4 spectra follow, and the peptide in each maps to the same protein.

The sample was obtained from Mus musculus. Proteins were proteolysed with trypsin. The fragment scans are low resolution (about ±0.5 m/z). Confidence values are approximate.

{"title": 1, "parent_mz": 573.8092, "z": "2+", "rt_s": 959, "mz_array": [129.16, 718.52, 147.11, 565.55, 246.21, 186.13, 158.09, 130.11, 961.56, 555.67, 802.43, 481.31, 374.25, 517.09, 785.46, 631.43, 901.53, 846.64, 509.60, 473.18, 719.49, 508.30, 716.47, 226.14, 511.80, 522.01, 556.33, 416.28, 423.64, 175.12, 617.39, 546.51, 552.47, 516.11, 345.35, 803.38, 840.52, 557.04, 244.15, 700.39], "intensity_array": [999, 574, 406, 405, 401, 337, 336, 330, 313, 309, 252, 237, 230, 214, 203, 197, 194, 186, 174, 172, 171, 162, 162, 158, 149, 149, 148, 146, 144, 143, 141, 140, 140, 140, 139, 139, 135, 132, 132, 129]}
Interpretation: NADKSSQAVVK (confidence 0.99)
Peak annotations:
- 129.16: y1-H2O
- 147.11: y1
- 158.09: a2
- 186.13: b2
- 246.21: y2
- 345.35: y3
- 416.28: y4
- 481.31: y9++
- 517.09: y10++
- 631.43: y6
- 718.52: y7
- 719.49: y7 isotope
- 785.46: b8-NH3
- 802.43: b8
- 803.38: b8 isotope
- 846.64: y8
- 901.53: b9
- 961.56: y9

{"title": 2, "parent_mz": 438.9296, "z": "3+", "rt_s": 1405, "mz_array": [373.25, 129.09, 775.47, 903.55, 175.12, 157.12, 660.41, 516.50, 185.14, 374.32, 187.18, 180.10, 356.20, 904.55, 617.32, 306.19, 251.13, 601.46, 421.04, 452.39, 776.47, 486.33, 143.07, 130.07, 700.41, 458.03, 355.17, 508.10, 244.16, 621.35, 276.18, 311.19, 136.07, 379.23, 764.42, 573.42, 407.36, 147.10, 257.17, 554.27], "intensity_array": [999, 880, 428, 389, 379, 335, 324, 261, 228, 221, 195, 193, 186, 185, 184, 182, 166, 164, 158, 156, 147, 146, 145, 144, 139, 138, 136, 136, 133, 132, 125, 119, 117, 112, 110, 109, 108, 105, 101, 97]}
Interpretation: LAVKKDSSLPTR (confidence 0.99)
Peak annotations:
- 157.12: a2 or y1-H2O
- 175.12: y1
- 185.14: b2
- 187.18: y3++
- 276.18: y2
- 356.20: y3-NH3
- 373.25: y3
- 374.32: y3 isotope
- 379.23: y7-H2O++
- 452.39: y8++
- 486.33: y4
- 516.50: y9++
- 573.42: y5
- 601.46: y11++
- 660.41: y6
- 775.47: y7
- 776.47: y7 isotope
- 903.55: y8
- 904.55: y8 isotope

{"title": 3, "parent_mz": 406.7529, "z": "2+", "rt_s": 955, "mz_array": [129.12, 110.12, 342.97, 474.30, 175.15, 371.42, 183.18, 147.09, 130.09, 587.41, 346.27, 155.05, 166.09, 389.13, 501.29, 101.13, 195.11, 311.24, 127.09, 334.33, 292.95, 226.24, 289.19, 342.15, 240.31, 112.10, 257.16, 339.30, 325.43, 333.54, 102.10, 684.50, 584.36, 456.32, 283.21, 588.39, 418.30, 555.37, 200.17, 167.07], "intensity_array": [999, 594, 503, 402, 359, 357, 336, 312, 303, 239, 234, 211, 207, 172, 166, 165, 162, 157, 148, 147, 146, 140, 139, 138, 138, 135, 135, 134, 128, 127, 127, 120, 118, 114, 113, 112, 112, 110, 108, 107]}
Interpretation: AGPIKAQK (confidence 0.99)
Peak annotations:
- 101.13: a2
- 129.12: b2
- 147.09: y1
- 226.24: b3
- 257.16: y2-H2O
- 311.24: a4
- 339.30: b4
- 342.97: y6++
- 346.27: y3
- 371.42: y7++
- 474.30: y4
- 587.41: y5
- 588.39: y5 isotope
- 684.50: y6

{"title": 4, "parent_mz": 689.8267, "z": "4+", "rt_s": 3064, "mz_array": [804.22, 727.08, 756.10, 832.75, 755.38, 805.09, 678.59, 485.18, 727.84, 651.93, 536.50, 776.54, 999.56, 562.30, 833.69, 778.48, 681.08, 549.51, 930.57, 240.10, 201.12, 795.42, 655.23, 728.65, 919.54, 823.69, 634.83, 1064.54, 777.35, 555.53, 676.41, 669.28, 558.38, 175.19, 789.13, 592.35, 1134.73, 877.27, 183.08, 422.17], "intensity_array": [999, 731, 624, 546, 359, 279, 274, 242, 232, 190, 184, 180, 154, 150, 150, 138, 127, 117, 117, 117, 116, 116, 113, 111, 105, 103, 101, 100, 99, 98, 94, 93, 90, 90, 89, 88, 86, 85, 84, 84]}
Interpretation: EKEANDENYGPGPSLRPPNVAC[Carbamidomethyl]WR (confidence 0.99)
Peak annotations:
- 175.19: y1
- 240.10: b2-H2O
- 485.18: y12+++
- 536.50: y14+++
- 592.35: y4
- 634.83: y10++
- 669.28: b6-H2O
- 678.59: y11++
- 727.08: y12++
- 755.38: y13++
- 804.22: y14++
- 823.69: y15-H2O++
- 832.75: y15++
- 930.57: b8
- 999.56: y8

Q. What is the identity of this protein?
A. Protein PRRC2C (Prrc2c, Q3TLH4).